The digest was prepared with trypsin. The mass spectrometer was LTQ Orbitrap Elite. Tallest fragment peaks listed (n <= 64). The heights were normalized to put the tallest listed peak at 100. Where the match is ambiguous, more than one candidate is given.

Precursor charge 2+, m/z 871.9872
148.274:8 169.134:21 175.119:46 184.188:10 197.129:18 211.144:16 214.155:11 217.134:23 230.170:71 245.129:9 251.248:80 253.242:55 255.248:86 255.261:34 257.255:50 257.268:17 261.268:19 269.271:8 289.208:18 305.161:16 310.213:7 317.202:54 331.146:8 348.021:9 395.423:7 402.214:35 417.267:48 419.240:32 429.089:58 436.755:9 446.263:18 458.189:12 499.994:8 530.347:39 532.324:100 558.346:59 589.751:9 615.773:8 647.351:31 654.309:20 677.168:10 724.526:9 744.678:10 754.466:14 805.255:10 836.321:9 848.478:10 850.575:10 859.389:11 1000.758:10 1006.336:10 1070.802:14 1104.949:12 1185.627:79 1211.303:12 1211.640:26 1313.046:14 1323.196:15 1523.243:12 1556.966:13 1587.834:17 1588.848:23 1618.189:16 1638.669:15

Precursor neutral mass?
Neutral mass: 1741.960 Da; formula: (m/z − 1.00728) × 2.

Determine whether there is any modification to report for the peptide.
Yes (a TMT 6/10/11-plex tag on the N-terminus).

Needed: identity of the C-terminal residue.
Arginine (R).

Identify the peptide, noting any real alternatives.
(+229.16)-SQIPVINDDLPFR (near certain)

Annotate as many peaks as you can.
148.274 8 ?
169.134 21 ?
175.119 46 y1
184.188 10 ?
197.129 18 ?
211.144 16 ?
214.155 11 ?
217.134 23 ?
230.170 71 tag ion
245.129 9 ?
251.248 80 ?
253.242 55 ?
255.248 86 ?
255.261 34 ?
257.255 50 ?
257.268 17 ?
261.268 19 ?
269.271 8 ?
289.208 18 a1
305.161 16 y2-NH3
310.213 7 int(IPV)
317.202 54 b1
331.146 8 ?
348.021 9 ?
395.423 7 ?
402.214 35 y3-NH3
417.267 48 a2
419.240 32 y3
429.089 58 ?
436.755 9 ?
446.263 18 ?
458.189 12 int(INDD)
499.994 8 ?
530.347 39 a3
532.324 100 y4
558.346 59 b3
589.751 9 ?
615.773 8 ?
647.351 31 y5
654.309 20 int(PVINDD)
677.168 10 ?
724.526 9 ?
744.678 10 ?
754.466 14 b5
805.255 10 ?
836.321 9 ?
848.478 10 ?
850.575 10 ?
859.389 11 y7-NH3
1000.758 10 ?
1006.336 10 ?
1070.802 14 ?
1104.949 12 ?
1185.627 79 y10
1211.303 12 ?
1211.640 26 b9
1313.046 14 ?
1323.196 15 ?
1523.243 12 ?
1556.966 13 ?
1587.834 17 ?
1588.848 23 ?
1618.189 16 ?
1638.669 15 ?